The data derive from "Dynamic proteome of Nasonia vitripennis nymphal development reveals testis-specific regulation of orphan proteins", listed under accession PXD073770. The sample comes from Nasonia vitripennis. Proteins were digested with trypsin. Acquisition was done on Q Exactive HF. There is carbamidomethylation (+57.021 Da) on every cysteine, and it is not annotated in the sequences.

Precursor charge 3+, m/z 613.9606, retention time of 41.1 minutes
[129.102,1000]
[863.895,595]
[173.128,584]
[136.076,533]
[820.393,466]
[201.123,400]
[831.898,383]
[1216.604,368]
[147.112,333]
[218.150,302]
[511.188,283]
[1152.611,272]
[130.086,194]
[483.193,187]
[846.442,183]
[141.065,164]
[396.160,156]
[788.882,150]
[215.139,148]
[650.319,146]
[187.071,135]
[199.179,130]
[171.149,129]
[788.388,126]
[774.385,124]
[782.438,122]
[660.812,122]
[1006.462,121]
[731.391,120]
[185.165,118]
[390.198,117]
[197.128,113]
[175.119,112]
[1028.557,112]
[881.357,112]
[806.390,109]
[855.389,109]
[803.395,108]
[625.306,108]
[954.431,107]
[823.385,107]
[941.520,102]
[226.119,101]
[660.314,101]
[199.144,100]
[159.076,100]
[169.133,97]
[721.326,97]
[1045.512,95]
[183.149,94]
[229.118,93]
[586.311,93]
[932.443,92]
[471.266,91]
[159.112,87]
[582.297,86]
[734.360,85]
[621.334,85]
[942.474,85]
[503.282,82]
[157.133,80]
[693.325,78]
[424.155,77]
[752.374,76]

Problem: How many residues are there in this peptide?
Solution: The peptide is 17 residues long.

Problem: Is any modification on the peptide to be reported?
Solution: Yes, as follows: oxidation on M12.

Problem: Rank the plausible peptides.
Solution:
  ISGDNHPICPVM[Oxidation]LGDAK	99%

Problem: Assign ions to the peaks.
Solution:
y1-H2O: 129.102
y1-NH3: 130.086
y1: 147.112
a2: 173.128
b2: 201.123
y2: 218.150
y4: 390.198
internal GDNH: 424.155
y5: 503.282
y6: 650.319
b7: 721.326
y13++: 734.360
y8-CH4SO: 782.438
y16-CH4SO++: 831.898
y8: 846.442
y16-NH3++: 855.389
y16++: 863.895
y9-CH4SO: 942.474
y9: 1006.462
y11-CH4SO: 1152.611
y11: 1216.604

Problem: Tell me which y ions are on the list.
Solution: y1, y2, y4, y5, y6, y8, y9, y11, y13 and y16.

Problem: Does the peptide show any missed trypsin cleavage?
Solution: No, none.

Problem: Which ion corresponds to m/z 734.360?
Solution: Assignment for m/z 734.360: y13++, i.e. the last 13 residues (NHPICPVMLGDAK), charge 2+.